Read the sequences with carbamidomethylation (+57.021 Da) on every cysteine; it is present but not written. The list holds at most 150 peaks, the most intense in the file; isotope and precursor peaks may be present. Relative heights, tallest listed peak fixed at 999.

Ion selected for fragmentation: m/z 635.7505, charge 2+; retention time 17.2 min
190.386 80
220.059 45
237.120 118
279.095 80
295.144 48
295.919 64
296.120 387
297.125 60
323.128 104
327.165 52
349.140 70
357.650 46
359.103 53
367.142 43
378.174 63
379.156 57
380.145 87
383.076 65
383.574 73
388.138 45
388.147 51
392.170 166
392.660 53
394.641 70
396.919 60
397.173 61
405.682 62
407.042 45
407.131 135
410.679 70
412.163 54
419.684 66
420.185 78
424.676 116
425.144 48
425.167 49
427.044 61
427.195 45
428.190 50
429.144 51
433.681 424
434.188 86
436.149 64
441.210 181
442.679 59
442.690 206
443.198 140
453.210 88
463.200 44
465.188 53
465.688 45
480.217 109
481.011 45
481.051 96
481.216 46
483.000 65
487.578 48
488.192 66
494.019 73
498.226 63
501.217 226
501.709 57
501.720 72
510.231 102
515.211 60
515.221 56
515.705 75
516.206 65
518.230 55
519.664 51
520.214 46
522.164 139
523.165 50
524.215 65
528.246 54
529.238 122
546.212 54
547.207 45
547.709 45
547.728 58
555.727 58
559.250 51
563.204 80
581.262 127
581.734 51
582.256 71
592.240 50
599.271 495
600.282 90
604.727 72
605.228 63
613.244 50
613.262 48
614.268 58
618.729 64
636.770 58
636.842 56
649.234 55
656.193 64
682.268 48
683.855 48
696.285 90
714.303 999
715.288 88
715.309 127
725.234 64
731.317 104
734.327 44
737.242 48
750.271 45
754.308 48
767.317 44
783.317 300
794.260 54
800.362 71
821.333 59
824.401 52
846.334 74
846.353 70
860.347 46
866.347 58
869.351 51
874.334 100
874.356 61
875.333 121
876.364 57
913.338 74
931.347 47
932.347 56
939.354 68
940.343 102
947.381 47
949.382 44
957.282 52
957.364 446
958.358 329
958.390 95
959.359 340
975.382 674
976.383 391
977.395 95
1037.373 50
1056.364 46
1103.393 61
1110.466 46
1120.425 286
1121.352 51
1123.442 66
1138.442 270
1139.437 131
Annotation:
  296.120 y2 +YN
  397.173 y3 +T
  327.165 b3 +TPQ
  441.210 b4 +N
  528.246 b5 +S
  599.271 b6 +A
  714.303 b7 +D
  874.334 b8 +C
  975.382 b9 +T
  1138.442 b10 +Y
  279.095 y2-NH3
  379.156 y3-H2O
  380.145 y3-NH3
  510.231 b5-H2O
  581.262 b6-H2O
  582.256 b6-NH3
  696.285 b7-H2O
  957.364 b9-H2O
  1120.425 b10-H2O
  846.334 a8
  947.381 a9
  388.147 internal-NSAD
  427.195 internal-PQNS
  498.226 internal-PQNSA
  297.125 y2 isotope
  715.309 b7 isotope
  976.383 b9 isotope
  1139.437 b10 isotope
Top candidate: TPQNSADCTYN
Match confidence: 98%
Modifications: only the fixed ones; Molecular formula: C50H75N15O22S; Cleavages seen: 8 of 10; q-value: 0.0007; Residues whose order the peaks leave open: T1-Q3

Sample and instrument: Origin (species): Homo sapiens. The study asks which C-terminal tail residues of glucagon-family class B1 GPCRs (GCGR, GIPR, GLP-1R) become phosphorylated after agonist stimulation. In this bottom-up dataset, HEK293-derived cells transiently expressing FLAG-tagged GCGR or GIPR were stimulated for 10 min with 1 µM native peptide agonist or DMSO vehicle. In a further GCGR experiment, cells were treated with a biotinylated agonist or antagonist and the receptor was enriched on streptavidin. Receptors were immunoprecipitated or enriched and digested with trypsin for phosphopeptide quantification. Digest: trypsin.